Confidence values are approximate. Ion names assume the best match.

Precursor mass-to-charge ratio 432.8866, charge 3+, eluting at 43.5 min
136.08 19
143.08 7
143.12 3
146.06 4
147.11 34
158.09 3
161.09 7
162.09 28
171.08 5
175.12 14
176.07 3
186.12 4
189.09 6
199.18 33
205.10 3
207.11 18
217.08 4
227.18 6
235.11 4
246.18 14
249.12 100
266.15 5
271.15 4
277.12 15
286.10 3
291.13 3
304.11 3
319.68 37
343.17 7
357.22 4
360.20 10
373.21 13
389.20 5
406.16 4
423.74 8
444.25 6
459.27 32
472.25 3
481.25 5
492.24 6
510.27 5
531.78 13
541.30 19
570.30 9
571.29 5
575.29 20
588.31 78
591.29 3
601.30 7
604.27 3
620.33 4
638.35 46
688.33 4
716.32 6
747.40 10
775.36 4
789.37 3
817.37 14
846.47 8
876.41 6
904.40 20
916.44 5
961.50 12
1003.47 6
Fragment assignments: y1 147.11, y2 246.18, y6 747.40, y7 846.47, y7++ 423.74, y8 961.50, y8++ 481.25, y9++ 531.78, y10++ 575.29, b2 235.11, y3-H2O 357.22, y8-H2O++ 472.25, a2 207.11, STD-H2O internal 286.10, STD internal 304.11
Putative IDs:
  FSTDVTRDEVK: 99%
Modifications: none; Calculated monoisotopic mass: 1295.6357 Da; Precursor mass error: +1.7 ppm; Explained intensity: 20%; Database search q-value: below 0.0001; Protein: glutamate dehydrogenase [NAD(P)(+)] (692939, Q2F5R4); Neutral mass: 1295.638 Da; Residues the ladder does not order: T6-E9

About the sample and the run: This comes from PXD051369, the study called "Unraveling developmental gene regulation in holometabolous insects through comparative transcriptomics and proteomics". The material is from Bombyx mori. Experimental condition: material: whole animal; time: pupa, day 3 post-pupation; stage: pupa. The sample was digested using trypsin. Spectra were acquired by HCD fragmentation; the instrument was Orbitrap Exploris 480.